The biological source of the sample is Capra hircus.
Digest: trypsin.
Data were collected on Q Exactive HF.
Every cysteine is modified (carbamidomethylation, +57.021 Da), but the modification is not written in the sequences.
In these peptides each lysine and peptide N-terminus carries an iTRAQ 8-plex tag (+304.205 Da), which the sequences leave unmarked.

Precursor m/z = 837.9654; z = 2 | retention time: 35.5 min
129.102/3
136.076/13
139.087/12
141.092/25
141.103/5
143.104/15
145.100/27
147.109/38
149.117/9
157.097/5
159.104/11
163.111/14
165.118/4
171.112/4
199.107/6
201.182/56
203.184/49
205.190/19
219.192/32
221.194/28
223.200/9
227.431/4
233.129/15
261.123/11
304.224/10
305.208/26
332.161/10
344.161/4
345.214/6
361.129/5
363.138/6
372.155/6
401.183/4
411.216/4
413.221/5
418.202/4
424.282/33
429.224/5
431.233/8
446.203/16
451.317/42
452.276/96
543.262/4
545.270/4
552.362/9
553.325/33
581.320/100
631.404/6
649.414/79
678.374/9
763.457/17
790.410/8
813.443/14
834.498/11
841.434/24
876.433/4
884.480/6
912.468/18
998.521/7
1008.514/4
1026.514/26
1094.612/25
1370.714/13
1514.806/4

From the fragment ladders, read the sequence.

Since the precursor at m/z 837.9654 has charge 2+, its neutral mass is 1673.916 Da.

With water plus a proton (19.018) as the starting point, the y ladder from the C-terminus reads:
y1 451.317: +432.299 = K(+304.21)
y2 552.362: +101.045 = T
y3 649.414: +97.052 = P
y4 763.457: +114.043 = N
y5 834.498: +71.041 = A
y7 1094.612: +260.114 = a gap that fits L/I + M(+15.99), or P + Y (order open)
Final y -> MH+: 580.31 = a gap that fits E + F, after taking off the terminal +304.21 (order open)

Start at 1.007 (a proton) and follow the b series from the N-terminus:
b1 452.276: +451.269 = F with the terminal +304.21
b2 581.320: +129.044 = E
b3 678.374: +97.054 = P
b4 841.434: +163.060 = Y
b5 912.468: +71.034 = A
b6 1026.514: +114.046 = N
From the end of the b ladder to the whole peptide (MH+, less water): 630.40 = a gap (residues unknown)

The peptide FEPYANPTK is the match, with a theoretical mass of 1673.924 Da.

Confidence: confident, 99%
Fragment annotation: 136.076 -> immonium Y, 171.112 -> internal PT-CO, 199.107 -> internal PT, 233.129 -> internal PY-CO, 261.123 -> internal PY, 305.208 -> whole tag, 424.282 -> a1, 446.203 -> internal PYAN, 451.317 -> y1, 452.276 -> b1, 552.362 -> y2, 553.325 -> a2, 581.320 -> b2, 631.404 -> y3-H2O, 649.414 -> y3, 678.374 -> b3, 763.457 -> y4, 813.443 -> a4, 834.498 -> y5, 841.434 -> b4, 884.480 -> a5, 912.468 -> b5, 998.521 -> a6, 1008.514 -> b6-H2O, 1026.514 -> b6, 1094.612 -> y7